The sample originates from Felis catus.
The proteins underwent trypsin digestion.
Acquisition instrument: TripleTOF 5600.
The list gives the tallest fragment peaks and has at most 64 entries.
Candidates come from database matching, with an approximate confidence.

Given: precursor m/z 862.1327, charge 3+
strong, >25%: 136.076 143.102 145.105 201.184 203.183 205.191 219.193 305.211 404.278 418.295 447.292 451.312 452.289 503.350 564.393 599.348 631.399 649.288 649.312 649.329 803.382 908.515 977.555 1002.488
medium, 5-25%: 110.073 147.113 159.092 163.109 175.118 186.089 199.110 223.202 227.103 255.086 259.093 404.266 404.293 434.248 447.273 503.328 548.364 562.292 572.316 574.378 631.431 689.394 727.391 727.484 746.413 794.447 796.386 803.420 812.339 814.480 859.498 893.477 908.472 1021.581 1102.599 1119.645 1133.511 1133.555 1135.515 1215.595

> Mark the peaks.
451.31,y1+ +K[+304.2054]
564.39,y2+ +L
814.48,y4+ +SY
977.56,y5+ +Y
404.28,b1+ +[+304.2054]-V
503.35,b2+ +V
631.40,b3+ +Q
794.45,b4+ +Y
908.52,b5+ +N
1021.58,b6+ +I
136.08,imm(Y)
305.21,intact tag

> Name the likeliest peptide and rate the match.
[+304.2054]-VVQYNINTEELYSYLK[+304.2054]
Confidence in the match: very high, 99%

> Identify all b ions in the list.
b1, b2, b3, b4, b5 and b6.